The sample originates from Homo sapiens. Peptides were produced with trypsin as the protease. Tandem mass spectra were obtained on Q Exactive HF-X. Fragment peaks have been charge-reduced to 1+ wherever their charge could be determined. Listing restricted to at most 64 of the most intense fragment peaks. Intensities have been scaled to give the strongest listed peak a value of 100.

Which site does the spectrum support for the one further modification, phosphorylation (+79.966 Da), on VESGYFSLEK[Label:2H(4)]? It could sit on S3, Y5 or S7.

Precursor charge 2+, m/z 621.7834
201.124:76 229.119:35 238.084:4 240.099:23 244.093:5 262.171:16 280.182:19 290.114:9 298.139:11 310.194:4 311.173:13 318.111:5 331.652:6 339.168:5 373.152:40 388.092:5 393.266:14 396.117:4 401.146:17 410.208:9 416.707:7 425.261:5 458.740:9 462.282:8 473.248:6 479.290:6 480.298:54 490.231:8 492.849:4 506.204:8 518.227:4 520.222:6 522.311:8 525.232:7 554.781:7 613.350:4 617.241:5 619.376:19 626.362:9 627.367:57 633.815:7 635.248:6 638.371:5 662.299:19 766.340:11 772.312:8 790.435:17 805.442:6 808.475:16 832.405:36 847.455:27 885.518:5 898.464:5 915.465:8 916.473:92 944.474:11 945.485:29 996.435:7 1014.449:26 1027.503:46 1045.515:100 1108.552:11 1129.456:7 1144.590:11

Site assignment: S3 (VES[Phospho]GYFSLEK[Label:2H(4)]). Take b3 at 396.117, y6 at 790.435 and y7 at 847.455: this evidence fits S3 and not Y5. Ion(s) y4 at 480.298, y5 at 627.367 and y7 at 847.455: match for S3, no match for S7.

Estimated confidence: 0.99
Annotation: 280.182 (y2); 393.266 (y3); 480.298 (y4); 627.367 (y5); 790.435 (y6); 847.455 (y7); 1014.449 (y8); 229.119 (b2); 396.117 (b3); 262.171 (y2-H2O); 462.282 (y4-H2O); 916.473 (y8-H3PO4); 996.435 (y8-H2O); 458.740 (y8-H3PO4²⁺); 1045.515 (y9-H3PO4); 298.139 (b3-H3PO4); 518.227 (b5-H3PO4); 201.124 (a2); 388.092 (internal-S[Phospho]GY)